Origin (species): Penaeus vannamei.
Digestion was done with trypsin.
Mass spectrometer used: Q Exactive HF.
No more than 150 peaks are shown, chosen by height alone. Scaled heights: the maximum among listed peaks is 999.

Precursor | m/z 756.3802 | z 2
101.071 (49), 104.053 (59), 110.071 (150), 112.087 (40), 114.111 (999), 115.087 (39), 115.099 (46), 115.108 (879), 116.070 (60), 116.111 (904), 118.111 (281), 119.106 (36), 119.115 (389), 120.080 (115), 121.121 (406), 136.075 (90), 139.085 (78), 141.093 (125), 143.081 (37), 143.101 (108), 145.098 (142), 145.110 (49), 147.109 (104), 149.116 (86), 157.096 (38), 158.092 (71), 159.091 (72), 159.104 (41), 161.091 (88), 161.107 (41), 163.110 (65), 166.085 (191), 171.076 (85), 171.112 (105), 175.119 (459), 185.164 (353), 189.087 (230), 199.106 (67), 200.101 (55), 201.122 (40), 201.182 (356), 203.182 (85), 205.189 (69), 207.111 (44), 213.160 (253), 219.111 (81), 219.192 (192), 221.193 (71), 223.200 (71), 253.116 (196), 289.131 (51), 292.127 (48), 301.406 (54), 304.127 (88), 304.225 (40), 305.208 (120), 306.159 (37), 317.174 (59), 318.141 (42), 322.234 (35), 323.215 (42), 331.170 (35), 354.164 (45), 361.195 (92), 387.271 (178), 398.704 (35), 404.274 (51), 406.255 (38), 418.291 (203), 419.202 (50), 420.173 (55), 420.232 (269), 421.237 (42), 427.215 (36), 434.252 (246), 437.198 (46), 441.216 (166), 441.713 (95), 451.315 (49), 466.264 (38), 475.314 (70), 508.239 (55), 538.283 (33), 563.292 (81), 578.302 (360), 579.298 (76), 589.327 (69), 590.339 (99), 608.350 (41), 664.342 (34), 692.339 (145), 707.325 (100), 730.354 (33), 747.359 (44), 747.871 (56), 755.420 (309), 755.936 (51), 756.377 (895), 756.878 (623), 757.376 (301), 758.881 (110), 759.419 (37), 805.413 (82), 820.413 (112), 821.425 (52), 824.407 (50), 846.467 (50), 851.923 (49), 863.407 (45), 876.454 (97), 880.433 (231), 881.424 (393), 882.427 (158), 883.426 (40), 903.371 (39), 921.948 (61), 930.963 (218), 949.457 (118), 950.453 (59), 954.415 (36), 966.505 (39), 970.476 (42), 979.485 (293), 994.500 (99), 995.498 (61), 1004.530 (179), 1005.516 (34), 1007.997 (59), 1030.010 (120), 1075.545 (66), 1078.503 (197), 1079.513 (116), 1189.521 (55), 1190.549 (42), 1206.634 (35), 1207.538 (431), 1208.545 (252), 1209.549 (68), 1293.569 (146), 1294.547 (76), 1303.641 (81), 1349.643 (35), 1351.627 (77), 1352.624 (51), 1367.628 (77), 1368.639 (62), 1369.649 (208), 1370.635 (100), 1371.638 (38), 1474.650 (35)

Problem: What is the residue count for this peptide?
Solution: 10 residues in total.

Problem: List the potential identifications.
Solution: (itraq8)-EEELAQAMMR
Confidence: near certain
Runners-up: none close

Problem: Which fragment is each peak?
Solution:
- imm(Q), 101.071
- imm(M), 104.053
- imm(R-NH3), 112.087
- reporter ion, 114.111
- reporter ion, 115.108
- reporter ion, 116.111
- reporter ion, 118.111
- reporter ion, 119.106
- reporter ion, 119.115
- reporter ion, 121.121
- y1-NH3, 158.092
- y1, 175.119
- y2-NH3, 289.131
- y2, 306.159
- y6^2+, 354.164
- a1, 406.255
- y3-NH3, 420.173
- b1, 434.252
- y3, 437.198
- y4, 508.239
- b2, 563.292
- a3, 664.342
- b3, 692.339
- y6, 707.325
- precursor-H2O^2+, 747.359
- precursor-NH3^2+, 747.871
- precursor^2+, 756.377
- precursor^2+ iso1, 756.878
- precursor^2+ iso2, 757.376
- b4, 805.413
- y7, 820.413
- b5, 876.454
- y8, 949.457
- y8 iso1, 950.453
- b6, 1004.530
- b7, 1075.545
- y9, 1078.503
- y9 iso1, 1079.513